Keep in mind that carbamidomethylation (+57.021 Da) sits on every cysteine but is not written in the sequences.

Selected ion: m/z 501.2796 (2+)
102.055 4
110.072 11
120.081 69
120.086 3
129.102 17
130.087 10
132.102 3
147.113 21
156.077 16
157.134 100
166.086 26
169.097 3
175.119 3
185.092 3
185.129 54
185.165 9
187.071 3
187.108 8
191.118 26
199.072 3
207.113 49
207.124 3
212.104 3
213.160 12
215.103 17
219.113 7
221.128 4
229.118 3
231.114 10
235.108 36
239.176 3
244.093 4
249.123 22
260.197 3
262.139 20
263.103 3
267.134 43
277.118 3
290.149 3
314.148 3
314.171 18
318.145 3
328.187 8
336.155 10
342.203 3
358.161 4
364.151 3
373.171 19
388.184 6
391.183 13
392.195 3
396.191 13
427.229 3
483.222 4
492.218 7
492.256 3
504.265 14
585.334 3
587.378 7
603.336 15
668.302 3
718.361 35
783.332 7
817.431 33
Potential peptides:
1. ALVDVIEDK (uncertain)
2. ALVDVLEDK (outside chance)
Matched peaks (top candidate):
157.13 a2
185.13 b2
718.36 y6
817.43 y7
147.11 y1
262.14 y2
373.17 y3-H2O
314.17 VDV internal
129.10 y1-H2O
603.34 y5
504.27 y4
391.18 y3
130.09 y1-NH3
328.19 LVD internal
358.16 IED internal
102.06 Imm-E
342.20 VIE internal

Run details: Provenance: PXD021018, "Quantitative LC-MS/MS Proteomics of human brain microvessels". Species of origin: Homo sapiens. Conditions of this sample: material: brain microvessels; extract: tryptic peptides (FASP). Digest: trypsin. Instrument = Q Exactive HF; fragmentation = HCD.